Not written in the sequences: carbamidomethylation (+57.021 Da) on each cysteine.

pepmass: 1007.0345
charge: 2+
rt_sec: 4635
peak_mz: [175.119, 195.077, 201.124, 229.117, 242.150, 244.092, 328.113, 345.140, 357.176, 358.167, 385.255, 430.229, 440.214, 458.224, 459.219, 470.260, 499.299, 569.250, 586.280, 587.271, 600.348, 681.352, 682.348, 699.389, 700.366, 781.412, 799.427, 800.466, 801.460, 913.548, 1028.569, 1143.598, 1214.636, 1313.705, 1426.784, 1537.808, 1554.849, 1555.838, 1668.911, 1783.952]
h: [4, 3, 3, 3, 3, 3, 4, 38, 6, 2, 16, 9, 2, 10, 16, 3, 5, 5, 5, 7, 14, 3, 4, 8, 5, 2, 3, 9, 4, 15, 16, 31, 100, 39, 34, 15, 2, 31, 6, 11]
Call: TQDIQ[+0.9840]LVADDLTVTNPIR
Estimated confidence: 80%
Other possibilities: TQDIQLVADDLTVTNPIR with an M+1 precursor, probability 10%
The extra dalton could be deamidation or an isotope peak.
Species: Sordaria macrospora
Observed mass: 2012.054 Da
Peaks accounted for for the leading candidate: 1214.636 y11, 1313.705 y12, 345.140 b3, 1426.784 y13, 1555.838 y14, 1143.598 y10, 1028.569 y9, 385.255 y3, 1537.808 y14-H2O, 913.548 y8, 600.348 y5, 1783.952 y16, 458.224 b4, 800.466 y7, 430.229 a4, 587.271 b5, 357.176 QDI internal, 1668.911 y15, 499.299 y4, 569.250 b5-H2O, 682.348 b6-H2O, 328.113 b3-NH3, 175.119 y1, 799.427 b7, 229.117 DI internal, 244.092 QD internal, 201.124 TV internal, 440.214 b4-H2O, 781.412 b7-H2O

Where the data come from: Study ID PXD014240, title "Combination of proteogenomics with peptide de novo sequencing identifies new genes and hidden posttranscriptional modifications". Sample organism: Sordaria macrospora. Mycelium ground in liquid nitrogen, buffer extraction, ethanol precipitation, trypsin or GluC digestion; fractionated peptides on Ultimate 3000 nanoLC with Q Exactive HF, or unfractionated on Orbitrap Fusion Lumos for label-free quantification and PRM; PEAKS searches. The sample: strain: R19027 (wild type); genotype: wild type; genome: PRJNA391581; material: mycelium; time: 7 days; medium: BMM liquid medium; method: trypsin digestion, pH 8. The digest was prepared with trypsin.